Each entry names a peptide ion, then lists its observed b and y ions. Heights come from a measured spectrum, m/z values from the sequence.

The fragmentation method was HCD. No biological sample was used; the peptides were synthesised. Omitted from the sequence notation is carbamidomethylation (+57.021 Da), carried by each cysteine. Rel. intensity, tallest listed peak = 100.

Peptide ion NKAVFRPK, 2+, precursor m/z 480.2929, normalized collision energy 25
#1 147.113[4.0%] [y1]
#2 243.145[24.0%] [b2]
#3 244.166[5.0%] [y2]
#4 314.182[21.0%] [b3]
#5 359.224[2.0%] [y6++]
#6 400.267[3.0%] [y3]
#7 407.240[1.0%] [b7++]
#8 413.251[10.0%] [b4]
#9 423.271[15.0%] [y7++]
#10 547.335[26.0%] [y4]
#11 560.319[2.0%] [b5]
#12 646.404[48.0%] [y5]
#13 716.420[5.0%] [b6]
#14 717.441[100.0%] [y6]

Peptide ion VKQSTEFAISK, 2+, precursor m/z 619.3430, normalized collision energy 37
#1 147.113[36.0%] [y1]
#2 228.171[46.0%] [b2]
#3 234.145[100.0%] [y2]
#4 347.229[42.0%] [y3]
#5 356.229[35.0%] [b3]
#6 418.266[39.0%] [y4]
#7 565.334[31.0%] [y5]
#8 569.809[23.0%] [y10++]
#9 694.377[13.0%] [y6]
#10 795.425[17.0%] [y7]
#11 882.457[57.0%] [y8]
#12 891.457[10.0%] [b8]
#13 1010.515[44.0%] [y9]

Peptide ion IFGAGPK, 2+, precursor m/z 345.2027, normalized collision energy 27
#1 147.113[2.0%] [y1]
#2 244.166[8.0%] [y2]
#3 261.160[7.0%] [b2]
#4 288.661[2.0%] [y6++]
#5 301.187[11.0%] [y3]
#6 372.224[5.0%] [y4]
#7 429.246[100.0%] [y5]
#8 576.314[95.0%] [y6]

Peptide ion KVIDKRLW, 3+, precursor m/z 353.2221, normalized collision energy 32
#1 205.097[13.0%] [y1]
#2 228.171[4.0%] [b2]
#3 301.692[9.0%] [y4++]
#4 318.181[2.0%] [y2]
#5 359.206[11.0%] [y5++]
#6 415.748[20.0%] [y6++]
#7 456.282[4.0%] [b4]
#8 465.282[12.0%] [y7++]
#9 474.282[22.0%] [y3]
#10 584.377[2.0%] [b5]
#11 602.377[67.0%] [y4]
#12 717.404[100.0%] [y5]
#13 830.488[21.0%] [y6]

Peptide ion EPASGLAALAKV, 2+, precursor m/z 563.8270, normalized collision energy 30
#1 118.086[51.0%] [y1]
#2 227.103[100.0%] [b2]
#3 246.181[48.0%] [y2]
#4 298.140[40.0%] [b3]
#5 317.218[48.0%] [y3]
#6 430.302[26.0%] [y4]
#7 501.340[12.0%] [y5]
#8 555.277[10.0%] [b6]
#9 572.377[15.0%] [y6]
#10 626.314[15.0%] [b7]
#11 697.352[33.0%] [b8]
#12 742.482[26.0%] [y8]
#13 810.436[19.0%] [b9]
#14 829.514[33.0%] [y9]
#15 881.473[16.0%] [b10]
#16 900.551[91.0%] [y10]

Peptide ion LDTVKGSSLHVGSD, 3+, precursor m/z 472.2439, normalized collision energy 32
#1 134.045[61.0%] [y1]
#2 221.077[29.0%] [y2]
#3 229.118[55.0%] [b2]
#4 278.098[16.0%] [y3]
#5 330.166[11.0%] [b3]
#6 377.167[23.0%] [y4]
#7 429.234[4.0%] [b4]
#8 493.749[89.0%] [y10++]
#9 514.226[36.0%] [y5]
#10 519.783[25.0%] [b10++]
#11 543.283[18.0%] [y11++]
#12 569.317[7.0%] [b11++]
#13 593.807[45.0%] [y12++]
#14 597.828[6.0%] [b12++]
#15 627.310[10.0%] [y6]
#16 651.320[100.0%] [y13++]
#17 714.342[12.0%] [y7]
#18 788.415[27.0%] [b8]
#19 858.395[81.0%] [y9]
#20 901.499[10.0%] [b9]
#21 986.490[46.0%] [y10]
#22 1085.559[5.0%] [y11]

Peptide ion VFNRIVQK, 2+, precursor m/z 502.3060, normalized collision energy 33
#1 147.113[84.0%] [y1]
#2 244.166[3.0%] [y4++]
#3 247.144[15.0%] [b2]
#4 259.148[9.0%] [b4++]
#5 275.171[22.0%] [y2]
#6 315.690[5.0%] [b5++]
#7 365.224[5.0%] [b6++]
#8 374.240[10.0%] [y3]
#9 379.238[3.0%] [y6++]
#10 429.253[3.0%] [b7++]
#11 452.772[39.0%] [y7++]
#12 487.324[4.0%] [y4]
#13 517.288[40.0%] [b4]
#14 630.372[58.0%] [b5]
#15 729.441[100.0%] [b6]
#16 757.468[63.0%] [y6]
#17 857.499[58.0%] [b7]
#18 904.536[50.0%] [y7]

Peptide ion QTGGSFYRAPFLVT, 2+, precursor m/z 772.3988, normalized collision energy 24
#1 120.066[5.0%] [y1]
#2 219.134[31.0%] [y2]
#3 230.114[23.0%] [b2]
#4 287.135[2.0%] [b3]
#5 332.218[4.0%] [y3]
#6 344.156[3.0%] [b4]
#7 431.188[4.0%] [b5]
#8 484.733[3.0%] [b9++]
#9 533.259[3.0%] [b10++]
#10 576.339[12.0%] [y5]
#11 578.257[3.0%] [b6]
#12 606.793[32.0%] [b11++]
#13 647.376[5.0%] [y6]
#14 663.336[100.0%] [b12++]
#15 712.870[78.0%] [b13++]
#16 741.320[1.0%] [b7]
#17 803.477[7.0%] [y7]
#18 897.421[5.0%] [b8]
#19 966.541[9.0%] [y8]
#20 968.458[15.0%] [b9]
#21 1113.609[6.0%] [y9]
#22 1200.641[3.0%] [y10]
#23 1212.580[11.0%] [b11]
#24 1257.663[4.0%] [y11]
#25 1314.684[21.0%] [y12]
#26 1325.664[18.0%] [b12]
#27 1415.732[3.0%] [y13]
#28 1424.732[1.0%] [b13]

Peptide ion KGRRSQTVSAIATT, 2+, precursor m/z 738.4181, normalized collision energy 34
#1 221.113[33.3%] [y2]
#2 500.786[16.7%] [b9++]
#3 536.305[83.3%] [b10++]
#4 592.847[100.0%] [b11++]
#5 628.365[100.0%] [b12++]
#6 678.889[50.0%] [b13++]

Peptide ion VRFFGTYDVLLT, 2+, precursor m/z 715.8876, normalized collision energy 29
#1 120.066[5.0%] [y1]
#2 233.150[36.0%] [y2]
#3 256.177[3.0%] [b2]
#4 346.234[2.0%] [y3]
#5 493.740[50.0%] [b8++]
#6 543.274[22.0%] [b9++]
#7 599.816[7.0%] [b10++]
#8 607.335[2.0%] [b5]
#9 656.358[2.0%] [b11++]
#10 708.383[7.0%] [b6]
#11 871.446[4.0%] [b7]
#12 986.473[84.0%] [b8]
#13 1085.542[95.0%] [b9]
#14 1198.625[100.0%] [b10]
#15 1311.710[4.0%] [b11]

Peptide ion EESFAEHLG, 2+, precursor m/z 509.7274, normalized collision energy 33
#1 189.123[5.0%] [y2]
#2 259.092[19.0%] [b2]
#3 326.182[63.0%] [y3]
#4 337.169[8.0%] [y6++]
#5 380.685[3.0%] [y7++]
#6 455.225[32.0%] [y4]
#7 526.262[100.0%] [y5]
#8 673.330[25.0%] [y6]
#9 760.362[45.0%] [y7]
#10 889.405[4.0%] [y8]